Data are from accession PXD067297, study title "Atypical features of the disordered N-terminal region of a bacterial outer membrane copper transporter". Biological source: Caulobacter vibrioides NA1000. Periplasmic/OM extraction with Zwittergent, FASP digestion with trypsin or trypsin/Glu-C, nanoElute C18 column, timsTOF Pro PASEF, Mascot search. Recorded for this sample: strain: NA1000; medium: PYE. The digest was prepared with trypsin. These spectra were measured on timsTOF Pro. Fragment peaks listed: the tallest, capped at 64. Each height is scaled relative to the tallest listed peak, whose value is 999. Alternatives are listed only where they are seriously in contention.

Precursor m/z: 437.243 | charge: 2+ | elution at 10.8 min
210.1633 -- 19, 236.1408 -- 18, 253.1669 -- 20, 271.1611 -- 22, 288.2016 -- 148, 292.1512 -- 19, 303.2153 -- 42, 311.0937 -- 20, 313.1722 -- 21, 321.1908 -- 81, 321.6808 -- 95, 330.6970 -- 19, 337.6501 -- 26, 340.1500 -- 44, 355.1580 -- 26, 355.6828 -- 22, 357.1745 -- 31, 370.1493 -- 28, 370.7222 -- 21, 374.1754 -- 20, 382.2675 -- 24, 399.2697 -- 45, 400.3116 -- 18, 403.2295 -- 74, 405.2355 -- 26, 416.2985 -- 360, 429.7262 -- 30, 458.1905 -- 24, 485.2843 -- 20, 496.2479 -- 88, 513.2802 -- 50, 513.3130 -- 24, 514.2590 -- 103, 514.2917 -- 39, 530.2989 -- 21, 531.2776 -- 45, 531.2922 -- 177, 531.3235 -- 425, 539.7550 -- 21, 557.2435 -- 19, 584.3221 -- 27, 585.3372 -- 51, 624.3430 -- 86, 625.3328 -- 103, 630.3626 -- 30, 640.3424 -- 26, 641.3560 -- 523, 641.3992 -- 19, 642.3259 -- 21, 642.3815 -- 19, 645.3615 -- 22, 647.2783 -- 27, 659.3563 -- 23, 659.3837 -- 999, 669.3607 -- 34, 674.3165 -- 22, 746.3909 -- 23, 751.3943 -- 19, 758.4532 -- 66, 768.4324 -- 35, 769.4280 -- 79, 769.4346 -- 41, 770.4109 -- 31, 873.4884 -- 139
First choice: DVQDLRK
Estimated confidence: 99%
Mods: none
Calculated monoisotopic mass: 872.4716 Da
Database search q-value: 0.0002
From protein: Proline iminopeptidase (CCNA_00357, A0A0H3C4C7)
Marked peaks:
- y2, 303.2153
- y5-H2O++, 321.1908
- y5-NH3++, 321.6808
- b6-NH3++, 355.6828
- QDL internal, 357.1745
- y6-H2O++, 370.7222
- y3-NH3, 399.2697
- y3, 416.2985
- b4, 458.1905
- QDLR internal, 513.2802
- y4-H2O, 513.3130
- y4-NH3, 514.2917
- y4, 531.3235
- y5, 659.3837
- y6, 758.4532